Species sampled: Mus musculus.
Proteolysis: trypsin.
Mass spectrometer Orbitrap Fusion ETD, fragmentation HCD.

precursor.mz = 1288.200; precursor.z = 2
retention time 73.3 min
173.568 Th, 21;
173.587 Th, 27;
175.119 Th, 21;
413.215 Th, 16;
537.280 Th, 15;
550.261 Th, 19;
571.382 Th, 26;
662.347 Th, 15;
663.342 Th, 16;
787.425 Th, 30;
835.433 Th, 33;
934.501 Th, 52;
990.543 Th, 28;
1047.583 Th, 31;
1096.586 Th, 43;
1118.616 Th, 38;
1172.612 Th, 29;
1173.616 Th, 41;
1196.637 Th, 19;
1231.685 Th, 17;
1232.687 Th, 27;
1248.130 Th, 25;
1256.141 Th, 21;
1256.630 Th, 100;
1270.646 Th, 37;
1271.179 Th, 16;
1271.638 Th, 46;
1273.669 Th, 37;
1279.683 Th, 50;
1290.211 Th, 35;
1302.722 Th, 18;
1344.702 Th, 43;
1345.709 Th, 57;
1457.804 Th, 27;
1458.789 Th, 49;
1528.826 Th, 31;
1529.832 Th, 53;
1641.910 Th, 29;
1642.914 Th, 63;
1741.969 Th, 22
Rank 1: LALSPDTHVLALATGTNIHLFNTR
Est. probability: 90%
Explained intensity: 56%
Protein match: Transducin beta-like protein 2 (Tbl2, Q9R099)
Protein's organism: Mus musculus
Measured neutral mass: 2574.385 Da
Order not shown by the fragments: L1-H8, G15-I18, H19-L20, F21-T23
Peak labels:
y1 175.119
y4 537.280
int PDTHV 550.261
y6 787.425
b8 835.433
b9 934.501
b10 1047.583
b11 1118.616
y10 1172.612
y10 isotope 1173.616
y11-NH3 1256.630
y11 1273.669
p-NH3++ 1279.683
y12 1344.702
y12 isotope 1345.709
y13 1457.804
y14 1528.826
y14 isotope 1529.832
y15 1641.910